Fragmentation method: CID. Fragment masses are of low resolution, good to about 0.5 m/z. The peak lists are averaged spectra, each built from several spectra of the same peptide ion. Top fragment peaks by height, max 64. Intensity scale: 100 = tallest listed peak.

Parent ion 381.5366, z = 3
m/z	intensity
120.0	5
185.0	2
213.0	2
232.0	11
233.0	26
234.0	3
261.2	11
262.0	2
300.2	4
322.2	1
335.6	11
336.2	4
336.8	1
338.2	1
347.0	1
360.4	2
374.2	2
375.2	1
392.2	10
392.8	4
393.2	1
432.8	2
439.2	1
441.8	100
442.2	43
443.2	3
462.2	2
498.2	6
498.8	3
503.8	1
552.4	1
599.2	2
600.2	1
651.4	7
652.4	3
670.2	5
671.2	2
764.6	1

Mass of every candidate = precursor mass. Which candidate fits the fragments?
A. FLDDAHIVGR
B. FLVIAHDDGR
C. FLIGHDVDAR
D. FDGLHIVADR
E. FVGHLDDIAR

Answer: B
Per candidate, the matched b and y ions number 5 for A, 12 for B, 5 for C, 3 for D and 3 for E.

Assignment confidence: 0.99
Fragment assignments:
232.0	y2
462.2	y4
300.2	y5²⁺
670.2	y6
335.6	y6²⁺
392.2	y7²⁺
441.8	y8²⁺
498.2	y9²⁺
261.2	b2
233.0	a2
671.2	y6 M+1